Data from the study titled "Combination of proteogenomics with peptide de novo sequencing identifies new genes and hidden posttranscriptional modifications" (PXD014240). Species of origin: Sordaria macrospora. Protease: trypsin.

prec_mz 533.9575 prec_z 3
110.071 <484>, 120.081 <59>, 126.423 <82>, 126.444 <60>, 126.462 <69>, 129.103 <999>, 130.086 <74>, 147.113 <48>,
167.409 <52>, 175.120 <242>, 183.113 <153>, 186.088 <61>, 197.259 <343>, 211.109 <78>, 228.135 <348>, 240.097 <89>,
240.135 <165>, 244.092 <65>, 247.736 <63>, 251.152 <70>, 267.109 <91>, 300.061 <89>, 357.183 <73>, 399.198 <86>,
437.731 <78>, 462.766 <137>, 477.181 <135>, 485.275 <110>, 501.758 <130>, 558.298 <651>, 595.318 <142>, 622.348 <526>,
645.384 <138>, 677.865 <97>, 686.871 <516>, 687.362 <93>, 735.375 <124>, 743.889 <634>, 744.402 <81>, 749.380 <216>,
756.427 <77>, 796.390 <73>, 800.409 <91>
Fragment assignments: 175.120 -> y1, 186.088 -> int QG, 211.109 -> b2-17, 228.135 -> b2, 244.092 -> int NE, 357.183 -> b3, 437.731 -> y8^2+, 485.275 -> b4, 501.758 -> y9^2+, 558.298 -> y10^2+, 622.348 -> y11^2+, 645.384 -> y5, 677.865 -> y12-18^2+, 686.871 -> y12^2+, 735.375 -> y13-17^2+, 743.889 -> y13^2+, 800.409 -> y7-17
First choice: INEKLQGGDRSNLR (99%)
Modified residues: none
Chemical formula: C65H114N24O23
Calculated mass: 1598.8489 Da
Mass error: +1.1 ppm
Share of listed intensity explained: 50%
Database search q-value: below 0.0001
Residues the ladder does not order: G7-D9, R10-L13